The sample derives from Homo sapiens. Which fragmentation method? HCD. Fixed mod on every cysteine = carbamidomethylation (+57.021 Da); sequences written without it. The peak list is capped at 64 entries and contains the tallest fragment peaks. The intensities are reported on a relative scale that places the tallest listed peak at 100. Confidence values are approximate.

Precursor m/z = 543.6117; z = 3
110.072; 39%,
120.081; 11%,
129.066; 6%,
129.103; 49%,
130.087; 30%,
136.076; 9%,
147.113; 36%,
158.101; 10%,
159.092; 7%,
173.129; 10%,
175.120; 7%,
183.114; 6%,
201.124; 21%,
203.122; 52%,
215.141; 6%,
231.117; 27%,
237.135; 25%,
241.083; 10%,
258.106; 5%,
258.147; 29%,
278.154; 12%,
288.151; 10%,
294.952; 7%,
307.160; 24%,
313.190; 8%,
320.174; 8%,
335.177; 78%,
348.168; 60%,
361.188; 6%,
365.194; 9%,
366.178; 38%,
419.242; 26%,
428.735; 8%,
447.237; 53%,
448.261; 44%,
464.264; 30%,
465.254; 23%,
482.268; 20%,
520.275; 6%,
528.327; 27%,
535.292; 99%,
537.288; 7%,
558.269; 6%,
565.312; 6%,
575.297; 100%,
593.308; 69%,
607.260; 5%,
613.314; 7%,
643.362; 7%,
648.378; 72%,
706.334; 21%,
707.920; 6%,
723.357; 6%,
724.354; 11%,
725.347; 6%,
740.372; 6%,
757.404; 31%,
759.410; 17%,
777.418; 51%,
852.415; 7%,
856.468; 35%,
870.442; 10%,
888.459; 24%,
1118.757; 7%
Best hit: EVHVQMQELSLGMK (99%)
Chemical formula: C69H117N19O22S2; Monoisotopic mass: 1627.8062 Da; Precursor mass error: +4.3 ppm; Order taken from the database: E1-H3
Ions assigned: 575.297 is b5-H2O | 535.292 is y5 | 335.177 is y3 | 648.378 is y6 | 593.308 is b5 | 348.168 is b3-H2O | 447.237 is b4-H2O | 777.418 is y7 | 129.103 is y1-H2O | 448.261 is y4 | 110.072 is immonium H | 366.178 is b3 | 147.113 is y1 | 130.087 is y1-NH3 | 464.264 is int VHVQ | 258.147 is int SLG | 237.135 is int VH | 888.459 is y8-NH3 | 465.254 is b4 | 201.124 is a2 | 706.334 is b6-H2O | 759.410 is y7-H2O | 278.154 is y2 | 724.354 is b6 | 288.151 is b5-H2O(2+) | 365.194 is int HVQ | 852.415 is b7 | 565.312 is a5